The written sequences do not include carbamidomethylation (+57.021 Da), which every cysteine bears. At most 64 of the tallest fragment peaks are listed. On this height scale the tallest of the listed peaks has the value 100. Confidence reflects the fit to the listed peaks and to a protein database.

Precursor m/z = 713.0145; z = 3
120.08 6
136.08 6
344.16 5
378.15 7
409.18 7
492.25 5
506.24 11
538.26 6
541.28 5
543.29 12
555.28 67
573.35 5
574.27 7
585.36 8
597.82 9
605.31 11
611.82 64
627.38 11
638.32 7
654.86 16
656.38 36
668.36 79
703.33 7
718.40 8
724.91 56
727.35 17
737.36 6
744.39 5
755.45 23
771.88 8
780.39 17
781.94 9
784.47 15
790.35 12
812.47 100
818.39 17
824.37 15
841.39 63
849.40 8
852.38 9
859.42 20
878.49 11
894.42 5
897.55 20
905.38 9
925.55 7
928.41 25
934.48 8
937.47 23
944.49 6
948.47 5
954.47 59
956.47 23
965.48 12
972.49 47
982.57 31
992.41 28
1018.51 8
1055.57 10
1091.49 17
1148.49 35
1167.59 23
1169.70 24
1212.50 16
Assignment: SRDIALVGIGYSDSFFM(ox)DK (99%)
Precursor error: +0.9 ppm
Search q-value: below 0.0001
Neutral mass: 2136.022 Da
Peak identities: 812.47 is b8 | 656.38 is b6 | 1148.49 is y10-CH4SO | 982.57 is b10 | 992.41 is y8 | 928.41 is y8-CH4SO | 755.45 is b7 | 1212.50 is y10 | 784.47 is a8 | 543.29 is b5 | 790.35 is y6 | 905.38 is y7 | 925.55 is b9 | 409.18 is y3 | 136.08 is immonium Y | 120.08 is immonium F | 492.25 is y4-CH4SO

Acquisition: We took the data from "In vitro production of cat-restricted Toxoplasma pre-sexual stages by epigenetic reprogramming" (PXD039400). Species listed for the study: Homo sapiens and Toxoplasma gondii RH. The sample: strain: RH AP2XII-1 mAID / AP2XI-2 mAID; material: infected human foreskin fibroblast cells; genotype: AP2XII-1 and AP2XI-2 conditional double knockdown (auxin-inducible degron); treatment: indole-3-acetic acid (AP2 depletion); time: 48 h; medium: DMEM with 10% fetal bovine serum. The peptides come from proteins digested with trypsin. Acquisition instrument: Q Exactive HF.